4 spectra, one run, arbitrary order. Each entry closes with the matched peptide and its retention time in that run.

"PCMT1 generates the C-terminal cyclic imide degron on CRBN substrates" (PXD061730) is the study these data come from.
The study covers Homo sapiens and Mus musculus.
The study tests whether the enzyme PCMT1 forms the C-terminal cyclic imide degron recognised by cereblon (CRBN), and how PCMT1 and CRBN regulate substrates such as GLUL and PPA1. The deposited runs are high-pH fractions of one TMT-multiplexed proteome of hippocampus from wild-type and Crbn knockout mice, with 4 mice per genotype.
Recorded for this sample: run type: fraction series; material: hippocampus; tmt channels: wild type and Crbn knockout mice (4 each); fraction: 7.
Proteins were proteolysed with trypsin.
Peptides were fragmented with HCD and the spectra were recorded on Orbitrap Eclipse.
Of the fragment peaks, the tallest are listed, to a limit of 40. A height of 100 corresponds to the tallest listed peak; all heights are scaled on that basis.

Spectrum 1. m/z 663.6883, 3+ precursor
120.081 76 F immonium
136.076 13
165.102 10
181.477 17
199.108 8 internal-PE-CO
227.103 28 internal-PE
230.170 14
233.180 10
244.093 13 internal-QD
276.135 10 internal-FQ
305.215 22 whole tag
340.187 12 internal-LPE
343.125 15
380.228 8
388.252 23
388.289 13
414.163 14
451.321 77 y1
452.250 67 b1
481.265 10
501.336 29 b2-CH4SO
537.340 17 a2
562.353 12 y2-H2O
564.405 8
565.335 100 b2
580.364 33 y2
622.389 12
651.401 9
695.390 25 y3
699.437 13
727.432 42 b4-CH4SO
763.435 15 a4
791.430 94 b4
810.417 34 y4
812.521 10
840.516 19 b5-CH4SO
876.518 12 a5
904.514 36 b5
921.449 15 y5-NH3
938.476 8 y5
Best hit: [+304.2071]-M[+15.9949]LPELFQDDEK[+304.2071]
Match confidence: confident
Other contenders: none close
Recorded at 123.9 min

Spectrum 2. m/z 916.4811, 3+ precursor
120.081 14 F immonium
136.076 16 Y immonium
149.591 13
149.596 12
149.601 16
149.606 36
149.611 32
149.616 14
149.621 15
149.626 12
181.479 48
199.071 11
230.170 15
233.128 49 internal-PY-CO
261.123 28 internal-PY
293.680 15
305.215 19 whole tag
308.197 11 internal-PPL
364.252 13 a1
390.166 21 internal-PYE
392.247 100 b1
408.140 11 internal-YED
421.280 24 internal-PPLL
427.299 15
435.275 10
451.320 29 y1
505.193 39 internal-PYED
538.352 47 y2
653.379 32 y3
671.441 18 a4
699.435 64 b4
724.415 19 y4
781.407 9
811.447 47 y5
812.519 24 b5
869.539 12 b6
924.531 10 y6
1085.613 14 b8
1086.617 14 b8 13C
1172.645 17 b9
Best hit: [+304.2071]-SPPLLGSESPYEDFLSADSK[+304.2071]
Match confidence: confident
Other contenders: none close
Recorded at 141.5 min

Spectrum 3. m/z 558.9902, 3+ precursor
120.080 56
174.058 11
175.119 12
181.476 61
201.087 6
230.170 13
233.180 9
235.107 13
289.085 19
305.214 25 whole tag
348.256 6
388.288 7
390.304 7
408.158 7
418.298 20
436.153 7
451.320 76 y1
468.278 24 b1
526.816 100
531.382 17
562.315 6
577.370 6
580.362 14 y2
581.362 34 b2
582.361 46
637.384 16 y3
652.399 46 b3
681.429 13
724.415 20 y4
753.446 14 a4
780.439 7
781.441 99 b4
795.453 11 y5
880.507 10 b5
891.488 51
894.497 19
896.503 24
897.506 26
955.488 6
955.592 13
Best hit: [+304.2071]-YLAEVASGEK[+304.2071]
Match confidence: confident
Other contenders: none close
Recorded at 131.3 min

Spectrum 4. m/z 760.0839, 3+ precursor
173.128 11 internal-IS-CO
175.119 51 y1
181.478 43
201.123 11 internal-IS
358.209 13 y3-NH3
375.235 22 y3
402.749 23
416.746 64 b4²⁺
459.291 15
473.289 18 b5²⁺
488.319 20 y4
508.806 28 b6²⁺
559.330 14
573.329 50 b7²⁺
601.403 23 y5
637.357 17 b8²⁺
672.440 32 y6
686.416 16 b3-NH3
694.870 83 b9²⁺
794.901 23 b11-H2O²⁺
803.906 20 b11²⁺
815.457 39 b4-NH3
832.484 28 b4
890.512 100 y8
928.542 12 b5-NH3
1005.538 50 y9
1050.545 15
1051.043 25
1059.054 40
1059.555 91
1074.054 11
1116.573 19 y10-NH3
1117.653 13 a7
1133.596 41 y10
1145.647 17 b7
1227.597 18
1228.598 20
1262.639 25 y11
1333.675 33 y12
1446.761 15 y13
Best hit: [+304.2071]-REIEIAEQDMSALISLR
Match confidence: confident
Other contenders: none close
Recorded at 162.7 min